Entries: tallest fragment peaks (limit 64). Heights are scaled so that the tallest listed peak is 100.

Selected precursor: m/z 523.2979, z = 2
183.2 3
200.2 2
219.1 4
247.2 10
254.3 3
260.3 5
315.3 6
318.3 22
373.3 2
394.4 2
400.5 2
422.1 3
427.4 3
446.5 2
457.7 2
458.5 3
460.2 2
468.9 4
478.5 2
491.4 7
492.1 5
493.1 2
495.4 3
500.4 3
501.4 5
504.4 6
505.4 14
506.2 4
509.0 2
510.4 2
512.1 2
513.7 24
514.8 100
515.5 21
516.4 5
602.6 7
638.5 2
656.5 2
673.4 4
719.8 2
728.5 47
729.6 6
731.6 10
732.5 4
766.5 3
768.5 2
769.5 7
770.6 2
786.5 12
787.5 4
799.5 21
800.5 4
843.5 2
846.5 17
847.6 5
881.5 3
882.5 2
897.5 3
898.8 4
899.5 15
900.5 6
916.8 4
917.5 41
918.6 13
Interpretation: KADETQILK
Posterior probability: 99%
Calculated monoisotopic mass: 1044.5815 Da
Explained intensity: 31%
Bonds covered: 8 of 8
Residues the ladder does not order: none
Peaks accounted for:
183.2 3 b2-NH3
200.2 2 b2
219.1 4 n/a
247.2 10 n/a
254.3 3 n/a
260.3 5 y2
315.3 6 b3
318.3 22 n/a
373.3 2 y3
394.4 2 n/a
400.5 2 n/a
422.1 3 n/a
427.4 3 n/a
446.5 2 n/a
457.7 2 n/a
458.5 3 n/a
460.2 2 n/a
468.9 4 n/a
478.5 2 n/a
491.4 7 n/a
492.1 5 n/a
493.1 2 n/a
495.4 3 n/a
500.4 3 n/a
501.4 5 y4
504.4 6 n/a
505.4 14 n/a
506.2 4 n/a
509.0 2 n/a
510.4 2 n/a
512.1 2 n/a
513.7 24 n/a
514.8 100 n/a
515.5 21 n/a
516.4 5 n/a
602.6 7 y5
638.5 2 n/a
656.5 2 n/a
673.4 4 b6
719.8 2 n/a
728.5 47 n/a
729.6 6 n/a
731.6 10 y6
732.5 4 y6 iso1
766.5 3 n/a
768.5 2 n/a
769.5 7 b7-NH3
770.6 2 b7-NH3 iso1
786.5 12 b7
787.5 4 b7 iso1
799.5 21 n/a
800.5 4 n/a
843.5 2 n/a
846.5 17 y7
847.6 5 y7 iso1
881.5 3 b8-H2O
882.5 2 n/a
897.5 3 n/a
898.8 4 n/a
899.5 15 b8
900.5 6 n/a
916.8 4 n/a
917.5 41 y8
918.6 13 y8 iso1

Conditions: Species in the dataset: Bathymodiolus thermophilus and Bathymodiolus azoricus. Sample conditions: material: gill tissue. Peptides were generated by digestion with trypsin. Expect fragment mass errors of up to 0.5 m/z.